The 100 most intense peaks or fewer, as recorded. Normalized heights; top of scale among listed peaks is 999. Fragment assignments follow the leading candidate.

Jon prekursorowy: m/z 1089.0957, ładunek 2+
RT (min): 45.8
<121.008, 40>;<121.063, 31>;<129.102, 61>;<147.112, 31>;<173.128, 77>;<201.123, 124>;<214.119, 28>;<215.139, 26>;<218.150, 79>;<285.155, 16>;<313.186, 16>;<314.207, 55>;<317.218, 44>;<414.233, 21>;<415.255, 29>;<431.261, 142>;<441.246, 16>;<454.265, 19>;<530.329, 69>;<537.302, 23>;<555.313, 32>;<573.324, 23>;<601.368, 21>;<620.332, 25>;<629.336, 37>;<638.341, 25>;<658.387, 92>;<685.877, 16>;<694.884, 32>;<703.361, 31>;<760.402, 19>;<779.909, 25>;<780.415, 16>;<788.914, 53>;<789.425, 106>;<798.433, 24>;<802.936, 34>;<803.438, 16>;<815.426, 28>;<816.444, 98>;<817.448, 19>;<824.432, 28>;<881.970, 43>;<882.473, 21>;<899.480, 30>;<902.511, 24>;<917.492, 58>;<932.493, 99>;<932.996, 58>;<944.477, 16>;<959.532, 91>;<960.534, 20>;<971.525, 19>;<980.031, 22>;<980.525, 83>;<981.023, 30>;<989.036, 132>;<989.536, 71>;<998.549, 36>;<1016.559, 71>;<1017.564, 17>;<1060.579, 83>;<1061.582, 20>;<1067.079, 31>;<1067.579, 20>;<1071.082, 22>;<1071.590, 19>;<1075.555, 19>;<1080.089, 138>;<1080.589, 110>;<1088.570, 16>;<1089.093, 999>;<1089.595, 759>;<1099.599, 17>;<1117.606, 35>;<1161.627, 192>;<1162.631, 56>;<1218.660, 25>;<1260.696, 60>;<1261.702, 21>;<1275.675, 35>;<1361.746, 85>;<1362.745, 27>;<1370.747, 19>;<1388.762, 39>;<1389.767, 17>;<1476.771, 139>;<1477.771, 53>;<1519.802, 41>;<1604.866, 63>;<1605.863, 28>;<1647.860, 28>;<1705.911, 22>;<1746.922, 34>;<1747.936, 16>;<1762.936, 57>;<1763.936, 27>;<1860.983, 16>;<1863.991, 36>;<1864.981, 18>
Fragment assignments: 129.102 y1-18 | 147.112 y1 | 173.128 a2 | 201.123 b2 | 214.119 int VN | 215.139 int LT | 218.150 y2 | 285.155 int AVN | 313.186 int VNV | 314.207 b3 | 317.218 y3 | 414.233 y4-17 | 415.255 b4 | 431.261 y4 | 454.265 b5-18 | 530.329 y5 | 555.313 b6-18 | 573.324 b6 | 601.368 y6 | 629.336 b13-18^2 | 638.341 b13^2 | 658.387 y7 | 685.877 b14-18^2 | 694.884 b14^2 | 760.402 b15^2 | 779.909 b16-18^2 | 780.415 b16-18^2 isotope | 788.914 b16^2 | 789.425 y8 | 798.433 b8-18 | 802.936 y16^2 | 803.438 y16^2 isotope | 815.426 b17-18^2 | 816.444 b8 | 817.448 b8 isotope | 824.432 b17^2 | 881.970 y18^2 | 882.473 y18^2 isotope | 899.480 b9-18 | 902.511 y9 | 917.492 b9 | 932.493 y19^2 | 932.996 y19^2 isotope | 959.532 y10 | 960.534 y10 isotope | 971.525 b20-18^2 | 980.031 y20-18^2 | 980.525 b20^2 | 981.023 b20^2 isotope | 989.036 y20^2 | 989.536 y20^2 isotope | 998.549 b10-18 | 1016.559 b10 | 1017.564 b10 isotope | 1060.579 y11 | 1061.582 y11 isotope | 1080.089 parent-18^2 | 1080.589 parent-18^2 isotope | 1089.093 parent^2 | 1089.595 parent^2 isotope | 1099.599 b11-18 | 1117.606 b11 | 1161.627 y12 | 1162.631 y12 isotope | 1218.660 b12 | 1260.696 y13 | 1261.702 y13 isotope | 1275.675 b13 | 1361.746 y14 | 1362.745 y14 isotope | 1370.747 b14-18 | 1388.762 b14 | 1389.767 b14 isotope | 1476.771 y15 | 1477.771 y15 isotope | 1519.802 b15 | 1604.866 y16 | 1605.863 y16 isotope | 1647.860 b17 | 1705.911 y17 | 1746.922 b18 | 1747.936 b18 isotope | 1762.936 y18 | 1763.936 y18 isotope | 1860.983 b19 | 1863.991 y19 | 1864.981 y19 isotope
Rank 1: TVLTGTKDTVTTGLMGAVNVAK
Match probability: 99%
Formula: C93H165N25O32S; Theoretical neutral mass: 2176.1773 Da

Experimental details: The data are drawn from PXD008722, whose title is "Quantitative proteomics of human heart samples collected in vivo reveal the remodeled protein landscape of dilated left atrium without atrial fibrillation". Organism: Homo sapiens. Experimental condition: material: right atrium biopsy; clinical group: mitral valve regurgitation; fraction: 5. Enzyme used for proteolysis: trypsin. Fragmentation: HCD; instrument: Q Exactive.